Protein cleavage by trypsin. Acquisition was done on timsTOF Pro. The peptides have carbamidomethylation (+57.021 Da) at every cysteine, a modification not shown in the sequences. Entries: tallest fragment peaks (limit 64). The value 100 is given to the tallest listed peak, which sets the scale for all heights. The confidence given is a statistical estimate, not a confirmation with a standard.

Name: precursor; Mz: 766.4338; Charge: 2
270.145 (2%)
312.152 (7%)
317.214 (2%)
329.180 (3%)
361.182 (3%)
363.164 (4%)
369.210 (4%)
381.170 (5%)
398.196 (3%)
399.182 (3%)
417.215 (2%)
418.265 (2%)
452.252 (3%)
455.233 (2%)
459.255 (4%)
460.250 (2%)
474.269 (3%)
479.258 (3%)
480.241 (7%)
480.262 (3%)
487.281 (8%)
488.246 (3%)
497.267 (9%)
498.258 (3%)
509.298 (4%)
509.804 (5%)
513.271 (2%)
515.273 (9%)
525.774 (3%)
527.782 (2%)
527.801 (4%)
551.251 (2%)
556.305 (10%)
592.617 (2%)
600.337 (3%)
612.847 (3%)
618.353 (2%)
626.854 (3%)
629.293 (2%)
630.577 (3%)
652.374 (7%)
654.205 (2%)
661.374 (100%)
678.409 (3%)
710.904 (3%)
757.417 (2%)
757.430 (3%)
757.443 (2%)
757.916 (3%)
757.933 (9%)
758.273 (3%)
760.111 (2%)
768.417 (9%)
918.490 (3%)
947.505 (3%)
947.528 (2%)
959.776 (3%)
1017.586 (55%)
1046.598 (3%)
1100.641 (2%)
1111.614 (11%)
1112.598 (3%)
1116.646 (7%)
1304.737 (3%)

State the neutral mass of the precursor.
In daltons, 1530.853, from (m/z − 1.00728) × 2.

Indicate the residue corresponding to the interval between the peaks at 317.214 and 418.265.
Here the gap is 101.051, a match for threonine (T) with its residue mass of 101.048.

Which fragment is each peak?
b3-NH3 (312.152), y3 (317.214), b3 (329.180), b4-H2O (398.196), b4-NH3 (399.182), y4 (418.265), y8-NH3++ (452.252), a5 (487.281), b5-H2O (497.267), b5-NH3 (498.258), y9++ (509.298), y9++ isotope (509.804), b5 (515.273), y6-NH3 (661.374), y6 (678.409), p-H2O++ (757.430), p-NH3++ (757.933), y9 (1017.586), y10 (1116.646), y12 (1304.737)

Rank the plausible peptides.
QVTSVPELFLTAVK (99%)

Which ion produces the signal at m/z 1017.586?
The signal at m/z 1017.586 is annotated y9: the last 9 residues (PELFLTAVK), charge 1+.